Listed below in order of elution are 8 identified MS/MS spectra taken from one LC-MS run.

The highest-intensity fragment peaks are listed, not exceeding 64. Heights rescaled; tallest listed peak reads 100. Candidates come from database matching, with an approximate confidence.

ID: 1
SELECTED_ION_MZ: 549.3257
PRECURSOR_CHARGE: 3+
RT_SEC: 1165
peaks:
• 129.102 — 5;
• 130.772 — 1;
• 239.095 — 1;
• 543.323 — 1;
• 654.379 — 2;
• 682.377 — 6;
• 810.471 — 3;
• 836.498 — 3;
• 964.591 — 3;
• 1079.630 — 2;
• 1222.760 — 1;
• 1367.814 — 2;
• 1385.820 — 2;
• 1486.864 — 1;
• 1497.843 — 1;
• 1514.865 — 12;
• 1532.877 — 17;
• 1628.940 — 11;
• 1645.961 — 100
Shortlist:
1. RKPYHKKRKYEL, good
Calculated mass: 1644.9576 Da; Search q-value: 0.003; Precursor neutral mass: 1644.955 Da
Matched peaks:
- precursor-18^3, 543.323
- a5, 654.379
- b5, 682.377
- b6, 810.471
- y6, 836.498
- y7, 964.591
- b9, 1222.760
- b10-18, 1367.814
- b10, 1385.820
- a11, 1486.864
- b11-17, 1497.843
- b11, 1514.865
- precursor, 1645.961

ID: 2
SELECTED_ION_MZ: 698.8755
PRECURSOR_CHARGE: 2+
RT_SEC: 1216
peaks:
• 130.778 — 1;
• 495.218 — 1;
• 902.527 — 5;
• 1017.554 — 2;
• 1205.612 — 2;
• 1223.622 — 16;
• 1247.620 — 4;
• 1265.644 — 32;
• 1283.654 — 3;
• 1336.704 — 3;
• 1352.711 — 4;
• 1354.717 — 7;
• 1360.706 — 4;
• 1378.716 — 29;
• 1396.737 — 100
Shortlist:
1. IHEDSTNRRRL, good
Calculated mass: 1395.7331 Da; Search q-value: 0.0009; Precursor neutral mass: 1395.736 Da
Matched peaks:
- b4, 495.218
- y7, 902.527
- y8, 1017.554
- b10, 1265.644
- y10, 1283.654
- precursor, 1396.737

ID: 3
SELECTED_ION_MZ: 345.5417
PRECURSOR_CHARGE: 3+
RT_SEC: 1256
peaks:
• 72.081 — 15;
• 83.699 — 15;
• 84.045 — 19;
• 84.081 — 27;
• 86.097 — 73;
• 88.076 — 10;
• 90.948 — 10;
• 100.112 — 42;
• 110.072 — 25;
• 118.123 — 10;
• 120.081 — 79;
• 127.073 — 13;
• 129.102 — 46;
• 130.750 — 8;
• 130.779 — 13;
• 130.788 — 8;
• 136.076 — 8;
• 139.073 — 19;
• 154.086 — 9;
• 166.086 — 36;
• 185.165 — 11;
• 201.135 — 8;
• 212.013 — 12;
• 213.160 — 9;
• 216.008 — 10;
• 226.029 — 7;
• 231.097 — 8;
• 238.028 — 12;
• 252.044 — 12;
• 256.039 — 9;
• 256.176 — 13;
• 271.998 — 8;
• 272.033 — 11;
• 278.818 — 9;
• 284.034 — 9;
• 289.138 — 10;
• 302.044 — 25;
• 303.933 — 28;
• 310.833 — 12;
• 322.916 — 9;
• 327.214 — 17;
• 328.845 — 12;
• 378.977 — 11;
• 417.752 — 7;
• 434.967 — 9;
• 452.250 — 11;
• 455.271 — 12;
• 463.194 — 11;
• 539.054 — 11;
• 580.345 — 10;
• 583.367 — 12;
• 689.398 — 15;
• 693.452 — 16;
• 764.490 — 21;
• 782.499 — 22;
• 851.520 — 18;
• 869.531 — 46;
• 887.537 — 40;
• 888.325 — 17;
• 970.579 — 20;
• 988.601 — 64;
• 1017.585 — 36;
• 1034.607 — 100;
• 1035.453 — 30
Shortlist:
1. RVAQKKASF, firm
Calculated mass: 1033.6033 Da; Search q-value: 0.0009; Precursor neutral mass: 1033.603 Da
Matched peaks:
- immonium V, 72.081
- immonium Q-17, 84.045
- immonium K-17, 84.081
- b2-17^2, 120.081
- y1, 166.086
- b2, 256.176
- b3, 327.214
- y4, 452.250
- b4, 455.271
- y5, 580.345
- b5, 583.367
- b6-18, 693.452
- b7-18, 764.490
- b7, 782.499
- b8-18, 851.520
- b8, 869.531
- precursor, 1034.607

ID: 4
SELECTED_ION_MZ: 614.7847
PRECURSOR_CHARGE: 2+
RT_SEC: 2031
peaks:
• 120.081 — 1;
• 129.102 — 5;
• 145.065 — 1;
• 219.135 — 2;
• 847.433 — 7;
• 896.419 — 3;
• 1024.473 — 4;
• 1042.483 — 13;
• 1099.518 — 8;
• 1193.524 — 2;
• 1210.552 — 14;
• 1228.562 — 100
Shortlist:
1. EHDRMARQW, good
Calculated mass: 1227.5567 Da; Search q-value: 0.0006; Precursor neutral mass: 1227.555 Da
Matched peaks:
- y6, 847.433
- b7, 896.419
- b8, 1024.473
- y8, 1099.518
- precursor, 1228.562

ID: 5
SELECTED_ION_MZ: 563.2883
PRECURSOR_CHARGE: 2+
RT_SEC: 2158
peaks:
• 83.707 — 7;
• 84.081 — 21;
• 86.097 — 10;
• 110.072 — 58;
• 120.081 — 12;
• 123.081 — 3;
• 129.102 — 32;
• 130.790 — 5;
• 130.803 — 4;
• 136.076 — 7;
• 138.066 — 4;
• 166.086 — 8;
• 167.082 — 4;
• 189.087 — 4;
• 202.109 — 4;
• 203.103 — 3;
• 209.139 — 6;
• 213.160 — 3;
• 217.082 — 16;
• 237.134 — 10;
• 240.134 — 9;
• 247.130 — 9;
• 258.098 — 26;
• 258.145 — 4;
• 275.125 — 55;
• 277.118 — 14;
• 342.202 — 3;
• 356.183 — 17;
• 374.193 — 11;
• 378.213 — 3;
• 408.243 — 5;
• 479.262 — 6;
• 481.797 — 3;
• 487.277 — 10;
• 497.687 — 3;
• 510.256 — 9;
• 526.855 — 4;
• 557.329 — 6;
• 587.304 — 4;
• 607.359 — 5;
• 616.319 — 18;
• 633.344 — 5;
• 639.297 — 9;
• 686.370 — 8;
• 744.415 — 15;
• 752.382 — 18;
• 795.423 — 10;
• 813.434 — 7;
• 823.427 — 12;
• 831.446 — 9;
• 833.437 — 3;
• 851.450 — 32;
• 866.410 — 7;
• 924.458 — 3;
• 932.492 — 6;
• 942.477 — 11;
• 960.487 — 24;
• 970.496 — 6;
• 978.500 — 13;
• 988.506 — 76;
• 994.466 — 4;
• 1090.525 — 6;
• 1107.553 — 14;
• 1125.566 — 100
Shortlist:
1. HHVLEKSEF, firm
Calculated mass: 1124.5615 Da; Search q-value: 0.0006; Precursor neutral mass: 1124.562 Da
Matched peaks:
- immonium K-17, 84.081
- immonium L/I, 86.097
- immonium H, 110.072
- immonium F, 120.081
- y1, 166.086
- internal SE-28, 189.087
- internal HV-28, 209.139
- internal VL, 213.160
- internal SE, 217.082
- internal HV, 237.134
- internal EK-18, 240.134
- a2, 247.130
- internal EK, 258.145
- b2, 275.125
- y2-18, 277.118
- internal VLE, 342.202
- b3-18, 356.183
- b3, 374.193
- internal HVLE, 479.262
- b4, 487.277
- y4, 510.256
- b5, 616.319
- y5, 639.297
- b6, 744.415
- y6, 752.382
- b7-18, 813.434
- b7, 831.446
- y7-18, 833.437
- y7, 851.450
- a8, 932.492
- b8-18, 942.477
- b8, 960.487
- y8-18, 970.496
- y8, 988.506
- precursor, 1125.566

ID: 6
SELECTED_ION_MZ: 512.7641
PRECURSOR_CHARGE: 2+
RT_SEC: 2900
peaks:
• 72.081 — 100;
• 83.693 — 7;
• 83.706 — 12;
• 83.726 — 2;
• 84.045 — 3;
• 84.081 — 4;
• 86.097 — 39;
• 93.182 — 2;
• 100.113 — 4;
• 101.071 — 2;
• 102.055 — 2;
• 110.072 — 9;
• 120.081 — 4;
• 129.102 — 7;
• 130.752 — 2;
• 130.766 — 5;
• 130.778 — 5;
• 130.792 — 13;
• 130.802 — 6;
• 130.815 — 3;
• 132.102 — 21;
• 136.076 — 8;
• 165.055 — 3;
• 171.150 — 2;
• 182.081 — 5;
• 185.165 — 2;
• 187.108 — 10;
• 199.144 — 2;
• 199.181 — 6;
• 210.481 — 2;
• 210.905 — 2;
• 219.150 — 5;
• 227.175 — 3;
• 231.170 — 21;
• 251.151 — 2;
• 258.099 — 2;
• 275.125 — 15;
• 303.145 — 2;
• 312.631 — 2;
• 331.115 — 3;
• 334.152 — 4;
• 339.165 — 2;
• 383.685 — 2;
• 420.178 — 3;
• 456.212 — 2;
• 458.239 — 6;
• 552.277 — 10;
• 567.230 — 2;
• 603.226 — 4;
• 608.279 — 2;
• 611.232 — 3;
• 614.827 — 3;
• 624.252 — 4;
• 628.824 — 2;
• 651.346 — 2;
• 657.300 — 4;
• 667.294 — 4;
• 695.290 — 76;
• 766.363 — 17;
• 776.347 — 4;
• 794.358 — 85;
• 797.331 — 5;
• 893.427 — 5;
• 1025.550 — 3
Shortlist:
1. HHYEGAVVI, firm
Calculated mass: 1023.5138 Da; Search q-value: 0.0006; Precursor neutral mass: 1023.514 Da
Matched peaks:
- immonium V, 72.081
- immonium E-18, 84.045
- immonium L/I, 86.097
- immonium E, 102.055
- immonium H, 110.072
- y1, 132.102
- immonium Y, 136.076
- internal VV-28, 171.150
- internal VV, 199.144
- y2, 231.170
- b2, 275.125
- b5^2, 312.631
- b3-18, 420.178
- b4, 567.230
- b5, 624.252
- a6, 667.294
- b6, 695.290
- a7, 766.363
- b7-18, 776.347
- b7, 794.358
- b8, 893.427

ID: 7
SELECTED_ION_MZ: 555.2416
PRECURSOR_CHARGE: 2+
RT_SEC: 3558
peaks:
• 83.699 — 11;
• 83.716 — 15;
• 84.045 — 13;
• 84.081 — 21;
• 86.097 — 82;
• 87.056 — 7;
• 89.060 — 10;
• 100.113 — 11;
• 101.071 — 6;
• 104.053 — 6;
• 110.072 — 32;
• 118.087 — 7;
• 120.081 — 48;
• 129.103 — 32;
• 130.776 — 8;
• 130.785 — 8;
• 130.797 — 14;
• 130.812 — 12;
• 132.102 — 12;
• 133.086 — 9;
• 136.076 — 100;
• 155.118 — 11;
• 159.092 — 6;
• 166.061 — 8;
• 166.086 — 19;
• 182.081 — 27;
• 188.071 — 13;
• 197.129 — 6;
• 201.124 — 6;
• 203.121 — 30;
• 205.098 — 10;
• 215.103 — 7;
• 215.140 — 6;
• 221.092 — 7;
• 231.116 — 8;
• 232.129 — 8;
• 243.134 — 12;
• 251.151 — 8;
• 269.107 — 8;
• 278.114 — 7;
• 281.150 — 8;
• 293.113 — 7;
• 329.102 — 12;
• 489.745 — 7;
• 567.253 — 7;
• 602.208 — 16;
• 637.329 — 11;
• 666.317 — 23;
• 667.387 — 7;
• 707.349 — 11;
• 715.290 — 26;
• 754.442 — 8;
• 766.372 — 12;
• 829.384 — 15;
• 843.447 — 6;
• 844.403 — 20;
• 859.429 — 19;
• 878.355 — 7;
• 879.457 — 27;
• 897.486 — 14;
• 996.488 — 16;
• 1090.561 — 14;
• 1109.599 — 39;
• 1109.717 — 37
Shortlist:
1. MHSDMIYNV, firm
Calculated mass: 1108.4682 Da; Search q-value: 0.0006; Precursor neutral mass: 1108.469 Da
Matched peaks:
- immonium L/I, 86.097
- immonium N, 87.056
- immonium M, 104.053
- immonium H, 110.072
- y1, 118.087
- immonium Y, 136.076
- y2-17, 215.103
- y2, 232.129
- b2, 269.107
- b5, 602.208
- b6, 715.290
- b7, 878.355

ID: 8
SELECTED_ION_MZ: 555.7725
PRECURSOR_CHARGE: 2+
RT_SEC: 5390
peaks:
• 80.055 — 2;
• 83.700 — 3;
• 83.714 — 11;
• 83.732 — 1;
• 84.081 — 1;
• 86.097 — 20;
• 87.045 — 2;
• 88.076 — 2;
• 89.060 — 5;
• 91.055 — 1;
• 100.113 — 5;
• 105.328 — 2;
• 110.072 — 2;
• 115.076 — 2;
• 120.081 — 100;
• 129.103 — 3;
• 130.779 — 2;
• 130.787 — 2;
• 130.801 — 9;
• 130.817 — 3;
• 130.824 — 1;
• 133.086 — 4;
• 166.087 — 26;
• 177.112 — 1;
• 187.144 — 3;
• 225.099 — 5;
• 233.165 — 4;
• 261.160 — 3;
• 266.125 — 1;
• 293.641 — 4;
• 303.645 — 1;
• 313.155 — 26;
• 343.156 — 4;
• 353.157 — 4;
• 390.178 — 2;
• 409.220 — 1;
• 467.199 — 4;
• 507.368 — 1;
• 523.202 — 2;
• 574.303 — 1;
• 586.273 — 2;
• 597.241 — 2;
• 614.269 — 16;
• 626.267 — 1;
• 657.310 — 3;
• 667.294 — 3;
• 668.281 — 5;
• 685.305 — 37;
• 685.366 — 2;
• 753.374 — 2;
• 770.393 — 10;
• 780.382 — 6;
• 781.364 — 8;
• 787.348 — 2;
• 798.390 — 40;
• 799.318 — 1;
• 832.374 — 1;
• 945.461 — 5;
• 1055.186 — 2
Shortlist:
1. SHQNFALFF, firm
Calculated mass: 1109.5294 Da; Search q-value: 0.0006; Precursor neutral mass: 1109.530 Da
Matched peaks:
- immonium L/I, 86.097
- immonium H, 110.072
- immonium F, 120.081
- y1, 166.087
- b2, 225.099
- internal LF-28, 233.165
- internal LF, 261.160
- internal HQ, 266.125
- y2, 313.155
- b6^2, 343.156
- b3, 353.157
- internal QNF, 390.178
- b4, 467.199
- a5, 586.273
- b5-17, 597.241
- b5, 614.269
- a6, 657.310
- b6-18, 667.294
- b6-17, 668.281
- b6, 685.305
- a7, 770.393
- b7-18, 780.382
- b7-17, 781.364
- b7, 798.390
- b8, 945.461

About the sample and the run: The sample comes from Homo sapiens. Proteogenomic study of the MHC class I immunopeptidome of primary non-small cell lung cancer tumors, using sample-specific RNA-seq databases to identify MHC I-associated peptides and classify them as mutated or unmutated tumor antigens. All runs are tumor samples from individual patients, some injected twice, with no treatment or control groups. Protease treatment was omitted before the peptides were measured. The measurements were made on orbitrap.